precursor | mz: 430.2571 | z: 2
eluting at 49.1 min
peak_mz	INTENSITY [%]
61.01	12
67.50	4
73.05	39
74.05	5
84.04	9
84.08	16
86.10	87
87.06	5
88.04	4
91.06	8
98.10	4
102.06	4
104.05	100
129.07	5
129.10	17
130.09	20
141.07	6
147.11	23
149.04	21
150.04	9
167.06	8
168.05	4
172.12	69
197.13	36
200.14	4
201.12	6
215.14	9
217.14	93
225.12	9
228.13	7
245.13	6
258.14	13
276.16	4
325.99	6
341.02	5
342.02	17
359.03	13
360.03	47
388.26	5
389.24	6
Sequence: MLNIGAIK
Assignment confidence: very likely
Modifications: none; Formula: C38H70N10O10S; Monoisotopic mass: 858.4997 Da; Error: -0.1 ppm; Explained intensity: 51%; Cleavages seen: 3 of 7; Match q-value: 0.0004
Fragment matches:
y1	147.11
y4	388.26
b2	245.13
y1-H2O	129.10
y1-NH3	130.09
a2	217.14
int. GA	129.07
int. LN-CO	200.14
int. LN	228.13
immonium K-NH3	84.08
immonium L/I	86.10
immonium N	87.06
immonium M	104.05

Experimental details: The sample was prepared from Priestia megaterium NBRC 15308 = ATCC 14581. Experimental condition: strain: NBRC 15308 (ATCC 14581). The digestion used trypsin. Instrument | Q Exactive.